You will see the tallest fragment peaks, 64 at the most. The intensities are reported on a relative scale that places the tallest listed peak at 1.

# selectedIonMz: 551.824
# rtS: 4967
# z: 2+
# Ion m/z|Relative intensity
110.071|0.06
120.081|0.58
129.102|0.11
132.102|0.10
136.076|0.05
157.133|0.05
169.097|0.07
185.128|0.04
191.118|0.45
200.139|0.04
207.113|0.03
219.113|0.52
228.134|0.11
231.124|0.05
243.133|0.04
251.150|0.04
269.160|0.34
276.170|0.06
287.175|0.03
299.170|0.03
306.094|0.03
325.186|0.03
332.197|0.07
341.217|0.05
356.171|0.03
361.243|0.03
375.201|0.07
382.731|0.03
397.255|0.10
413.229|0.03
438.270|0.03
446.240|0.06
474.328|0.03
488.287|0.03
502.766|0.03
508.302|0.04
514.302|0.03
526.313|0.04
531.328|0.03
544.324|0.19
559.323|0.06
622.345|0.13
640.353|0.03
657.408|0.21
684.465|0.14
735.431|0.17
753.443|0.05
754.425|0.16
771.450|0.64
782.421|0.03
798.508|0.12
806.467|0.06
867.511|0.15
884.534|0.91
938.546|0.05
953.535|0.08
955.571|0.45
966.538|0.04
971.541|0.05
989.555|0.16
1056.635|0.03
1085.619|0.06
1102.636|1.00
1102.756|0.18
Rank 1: FALNLFKHL
Certainty: near certain
Lower-ranked matches: none found
Mods: none; Monoisotopic mass: 1101.6335 Da; Intensity explained: 79%; Bond coverage: 8 of 8; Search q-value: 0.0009; Protein match: Plasminogen activator inhibitor 2 (SERPINB2, P05120); Residues the ladder does not order: none
Ions assigned:
110.071  H immonium
120.081  F immonium
132.102  y1+
157.133  AL-CO internal
185.128  AL internal
191.118  a2+
200.139  LN-CO internal
219.113  b2+
228.134  LN internal
251.150  y2-H2O+
269.160  y2+
276.170  FK internal
299.170  ALN internal
332.197  b3+
341.217  LNL internal
375.201  NLF internal
397.255  y3+
413.229  FKH internal
446.240  b4+
488.287  LNLF internal
526.313  y4-H2O+
531.328  a5+
544.324  y4+
559.323  b5+
657.408  y5+
754.425  y6-NH3+
771.450  y6+
867.511  y7-NH3+
884.534  y7+
938.546  y8-NH3+
953.535  b8-H2O+
955.571  y8+
971.541  b8+
1102.636  prec+

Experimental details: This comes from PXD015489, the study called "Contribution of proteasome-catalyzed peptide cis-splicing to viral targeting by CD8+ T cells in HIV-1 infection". Source species: Homo sapiens. The study asks whether proteasome-catalyzed peptide cis-splicing generates HLA class I-bound HIV-1 epitopes on infected cells. HLA-I peptides were immunoprecipitated from HIV-1-infected and uninfected human cell lines (C8166 T cells and CD4.221 single HLA allele transfectants) and sequenced de novo by LC-MS/MS to find spliced viral peptides. Experimental condition: strain: CD4.221 HLA-C*03:03 transfectant; material: B cell line cells; treatment: HIV-1 NL4-3 infection; extract: HLA class I-bound peptides (W6/32 immunoprecipitation). Sample preparation did not include digestion with a protease. Measurements were performed with Orbitrap Fusion Lumos as the instrument.